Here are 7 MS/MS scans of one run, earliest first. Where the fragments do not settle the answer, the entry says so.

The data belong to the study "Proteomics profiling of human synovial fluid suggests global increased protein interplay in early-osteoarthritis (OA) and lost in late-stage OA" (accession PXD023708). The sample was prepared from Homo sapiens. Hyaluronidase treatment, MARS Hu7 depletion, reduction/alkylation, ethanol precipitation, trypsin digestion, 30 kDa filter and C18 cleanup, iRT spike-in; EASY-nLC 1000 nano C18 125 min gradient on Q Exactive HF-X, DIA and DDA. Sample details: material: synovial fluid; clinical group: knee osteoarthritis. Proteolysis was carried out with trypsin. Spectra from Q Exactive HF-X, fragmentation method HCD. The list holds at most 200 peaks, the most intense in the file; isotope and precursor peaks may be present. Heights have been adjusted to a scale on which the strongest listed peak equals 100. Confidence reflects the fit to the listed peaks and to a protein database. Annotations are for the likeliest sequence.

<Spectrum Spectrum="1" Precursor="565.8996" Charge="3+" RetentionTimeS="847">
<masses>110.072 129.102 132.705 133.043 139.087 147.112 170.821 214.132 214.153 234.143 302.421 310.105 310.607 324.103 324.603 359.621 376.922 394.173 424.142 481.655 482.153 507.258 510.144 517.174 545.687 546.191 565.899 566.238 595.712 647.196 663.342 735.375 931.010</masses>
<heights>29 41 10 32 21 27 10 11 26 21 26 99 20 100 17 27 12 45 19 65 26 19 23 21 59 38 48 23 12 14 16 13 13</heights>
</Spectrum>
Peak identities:
m/z 147.112: y1
m/z 234.143: y2
m/z 394.173: y3
m/z 507.258: y4
m/z 663.342: y6
m/z 510.144: b4
m/z 647.196: b5
m/z 324.103: b5++
m/z 359.621: b6++
m/z 424.142: b7++
m/z 481.655: b8++
m/z 517.174: b9++
m/z 545.687: b10++
m/z 129.102: y1-H2O
m/z 565.899: precursor+++
m/z 110.072: imm H
m/z 133.043: imm C(cam)
m/z 324.603: b5++ isotope
m/z 482.153: b8++ isotope
m/z 546.191: b10++ isotope
m/z 566.238: precursor+++ isotope
Proposed sequence: HN(-nh3)C(cam)DHAEDAGVIC(cam)SK (prob. 70%) / anything else (prob. 30%)

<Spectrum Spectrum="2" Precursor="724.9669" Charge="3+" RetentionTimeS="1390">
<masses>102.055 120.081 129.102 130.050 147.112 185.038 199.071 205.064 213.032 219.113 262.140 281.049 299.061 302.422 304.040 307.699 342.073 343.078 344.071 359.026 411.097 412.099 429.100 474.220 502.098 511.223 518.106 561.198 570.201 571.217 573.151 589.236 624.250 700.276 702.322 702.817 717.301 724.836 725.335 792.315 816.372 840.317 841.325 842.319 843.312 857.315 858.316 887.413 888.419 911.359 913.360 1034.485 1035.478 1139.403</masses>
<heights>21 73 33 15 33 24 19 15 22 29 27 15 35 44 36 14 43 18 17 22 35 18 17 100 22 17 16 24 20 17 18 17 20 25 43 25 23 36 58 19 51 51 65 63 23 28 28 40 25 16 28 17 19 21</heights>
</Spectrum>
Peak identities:
m/z 147.112: y1
m/z 262.140: y2
m/z 474.220: y4
m/z 589.236: y5
m/z 717.301: y6
m/z 816.372: y7
m/z 887.413: y8
m/z 1034.485: y9
m/z 205.064: b2
m/z 1139.403: b12
m/z 570.201: b12++
m/z 129.102: y1-H2O
m/z 700.276: y6-NH3
m/z 561.198: b12-H2O++
m/z 841.325: b17-H2O++
m/z 219.113: int. AF
m/z 120.081: imm F
m/z 888.419: y8 isotope
Proposed sequence: GM(ox)DSC(cam)KGDSGGAFAVQDPN(deam)DK (prob. 90%)

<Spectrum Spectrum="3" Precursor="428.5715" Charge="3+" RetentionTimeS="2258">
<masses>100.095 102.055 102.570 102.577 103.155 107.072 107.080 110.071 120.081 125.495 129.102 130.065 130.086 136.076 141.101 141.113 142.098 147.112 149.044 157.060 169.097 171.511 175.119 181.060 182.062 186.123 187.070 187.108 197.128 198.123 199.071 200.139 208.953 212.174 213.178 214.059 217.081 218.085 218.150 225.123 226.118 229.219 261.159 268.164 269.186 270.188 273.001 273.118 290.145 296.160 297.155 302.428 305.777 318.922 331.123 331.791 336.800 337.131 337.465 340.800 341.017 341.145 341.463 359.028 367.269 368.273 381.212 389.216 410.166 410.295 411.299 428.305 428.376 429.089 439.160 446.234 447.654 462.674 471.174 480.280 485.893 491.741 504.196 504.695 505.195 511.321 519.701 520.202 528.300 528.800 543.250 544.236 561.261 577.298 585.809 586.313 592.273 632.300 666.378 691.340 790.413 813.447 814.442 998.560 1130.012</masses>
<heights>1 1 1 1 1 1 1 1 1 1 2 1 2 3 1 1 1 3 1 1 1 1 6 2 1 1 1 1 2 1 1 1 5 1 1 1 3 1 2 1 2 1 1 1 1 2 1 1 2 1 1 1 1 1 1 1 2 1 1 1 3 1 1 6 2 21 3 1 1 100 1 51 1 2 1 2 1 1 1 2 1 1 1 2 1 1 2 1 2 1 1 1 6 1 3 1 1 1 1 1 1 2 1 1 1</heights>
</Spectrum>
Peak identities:
m/z 147.112: y1
m/z 218.150: y2
m/z 381.212: y3
m/z 480.280: y4
m/z 666.378: y6
m/z 813.447: y7
m/z 998.560: y8
m/z 528.300: y9++
m/z 585.809: y10++
m/z 129.102: y1-H2O
m/z 130.086: y1-NH3
m/z 200.139: y2-H2O
m/z 577.298: y10-NH3++
m/z 120.081: imm F
m/z 136.076: imm Y
m/z 528.800: y9++ isotope
m/z 586.313: y10++ isotope
Proposed sequence: LDGK(cam)FSVVYAK (prob. 40%) / anything else (prob. 60%)

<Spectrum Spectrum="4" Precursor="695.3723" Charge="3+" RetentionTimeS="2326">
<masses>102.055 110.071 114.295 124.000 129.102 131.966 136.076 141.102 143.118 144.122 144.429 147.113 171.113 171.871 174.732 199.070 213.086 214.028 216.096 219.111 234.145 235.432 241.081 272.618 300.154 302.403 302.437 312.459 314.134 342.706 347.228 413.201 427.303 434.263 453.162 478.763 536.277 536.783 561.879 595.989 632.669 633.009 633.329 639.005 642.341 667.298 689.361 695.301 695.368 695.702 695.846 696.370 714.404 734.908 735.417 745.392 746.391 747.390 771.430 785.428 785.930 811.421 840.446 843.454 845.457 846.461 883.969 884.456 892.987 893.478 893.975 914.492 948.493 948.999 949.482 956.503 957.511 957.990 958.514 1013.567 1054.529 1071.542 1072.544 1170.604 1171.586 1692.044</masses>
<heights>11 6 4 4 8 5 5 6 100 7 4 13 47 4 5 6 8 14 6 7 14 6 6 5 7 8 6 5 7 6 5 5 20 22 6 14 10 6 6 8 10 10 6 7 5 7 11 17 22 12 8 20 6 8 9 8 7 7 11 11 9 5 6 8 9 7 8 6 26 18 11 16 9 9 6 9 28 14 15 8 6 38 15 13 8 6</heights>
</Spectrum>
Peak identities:
m/z 147.113: y1
m/z 234.145: y2
m/z 347.228: y3
m/z 434.263: y4
m/z 342.706: y6++
m/z 771.430: y7
m/z 956.503: y9
m/z 478.763: y9++
m/z 734.908: y13++
m/z 785.428: y14++
m/z 892.987: y16++
m/z 957.511: y17++
m/z 171.113: b2
m/z 300.154: b3
m/z 129.102: y1-H2O
m/z 840.446: y15-H2O++
m/z 883.969: y16-H2O++
m/z 884.456: y16-NH3++
m/z 948.493: y17-H2O++
m/z 143.118: a2
m/z 689.361: precursor-H2O+++
m/z 695.368: precursor+++
m/z 216.096: int. SQ
m/z 102.055: imm E
m/z 110.071: imm H
m/z 144.122: a2 isotope
m/z 695.702: precursor+++ isotope
m/z 785.930: y14++ isotope
m/z 948.999: y17-H2O++ isotope
Proposed sequence: GLESQTK(cm)LVNGQSHISLSK (prob. 60%) / anything else (prob. 40%)

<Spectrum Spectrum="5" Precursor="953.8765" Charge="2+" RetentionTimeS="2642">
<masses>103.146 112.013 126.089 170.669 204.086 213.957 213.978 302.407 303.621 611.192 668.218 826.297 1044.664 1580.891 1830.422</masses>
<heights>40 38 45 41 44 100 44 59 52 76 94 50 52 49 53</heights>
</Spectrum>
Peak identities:
m/z 611.192: y5
m/z 668.218: y6
m/z 826.297: y8
Proposed sequence: KEDSC(cam)QLGYSAGPC(cam)MGM(ox) (prob. 45%) / KEDSC(cam)QLGYSAGPC(cam)M(ox)GM (prob. 10%) / anything else (prob. 45%)
Same sequence; the site is what is uncertain.

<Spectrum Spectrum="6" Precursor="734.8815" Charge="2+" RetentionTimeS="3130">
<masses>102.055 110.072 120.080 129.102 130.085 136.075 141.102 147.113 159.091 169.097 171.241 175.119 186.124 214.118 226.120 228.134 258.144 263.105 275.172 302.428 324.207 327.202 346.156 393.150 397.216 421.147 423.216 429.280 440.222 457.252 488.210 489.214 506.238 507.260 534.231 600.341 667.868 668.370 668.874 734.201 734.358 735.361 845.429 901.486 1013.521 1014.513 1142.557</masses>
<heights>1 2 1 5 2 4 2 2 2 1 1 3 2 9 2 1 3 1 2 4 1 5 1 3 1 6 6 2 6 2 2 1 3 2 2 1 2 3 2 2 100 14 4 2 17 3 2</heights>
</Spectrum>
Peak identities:
m/z 175.119: y1
m/z 457.252: y4
m/z 845.429: y8
m/z 423.216: y8++
m/z 1013.521: y10
m/z 507.260: y10++
m/z 1142.557: y11
m/z 214.118: b2
m/z 327.202: b3
m/z 440.222: y4-NH3
m/z 186.124: a2
m/z 141.102: int. PA-CO
m/z 169.097: int. PA
m/z 226.120: int. APG
m/z 228.134: int. NL
m/z 102.055: imm E
m/z 120.080: imm F
Proposed sequence: VNLEPAPGFSANPR (prob. 90%)

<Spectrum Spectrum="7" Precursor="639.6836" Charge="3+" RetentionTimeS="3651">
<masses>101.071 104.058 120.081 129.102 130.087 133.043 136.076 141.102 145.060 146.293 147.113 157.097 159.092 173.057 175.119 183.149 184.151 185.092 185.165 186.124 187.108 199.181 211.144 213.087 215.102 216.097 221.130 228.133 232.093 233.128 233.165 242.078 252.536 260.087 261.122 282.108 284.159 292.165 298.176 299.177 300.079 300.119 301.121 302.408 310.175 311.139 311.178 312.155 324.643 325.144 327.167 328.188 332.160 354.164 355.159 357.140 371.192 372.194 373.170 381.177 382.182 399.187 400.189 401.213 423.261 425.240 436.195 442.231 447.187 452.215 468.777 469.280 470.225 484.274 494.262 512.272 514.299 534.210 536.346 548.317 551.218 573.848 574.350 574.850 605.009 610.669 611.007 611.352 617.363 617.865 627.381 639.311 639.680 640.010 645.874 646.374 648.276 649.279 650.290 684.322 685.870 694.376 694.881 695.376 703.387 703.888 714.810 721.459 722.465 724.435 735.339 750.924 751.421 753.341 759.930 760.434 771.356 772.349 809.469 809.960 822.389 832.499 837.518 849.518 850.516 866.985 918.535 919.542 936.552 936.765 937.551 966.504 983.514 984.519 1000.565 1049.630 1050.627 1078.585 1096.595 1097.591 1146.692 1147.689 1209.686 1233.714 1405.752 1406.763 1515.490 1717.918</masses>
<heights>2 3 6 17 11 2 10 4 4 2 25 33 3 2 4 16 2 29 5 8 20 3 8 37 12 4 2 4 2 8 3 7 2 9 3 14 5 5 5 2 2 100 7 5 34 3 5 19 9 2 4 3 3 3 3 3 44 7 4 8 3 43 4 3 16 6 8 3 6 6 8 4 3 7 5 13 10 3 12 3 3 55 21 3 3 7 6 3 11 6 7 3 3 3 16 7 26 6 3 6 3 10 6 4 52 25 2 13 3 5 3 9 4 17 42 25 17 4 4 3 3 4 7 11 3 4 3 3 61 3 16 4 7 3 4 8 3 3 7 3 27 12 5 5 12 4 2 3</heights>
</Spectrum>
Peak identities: no ion series assigned
Proposed sequence: unknown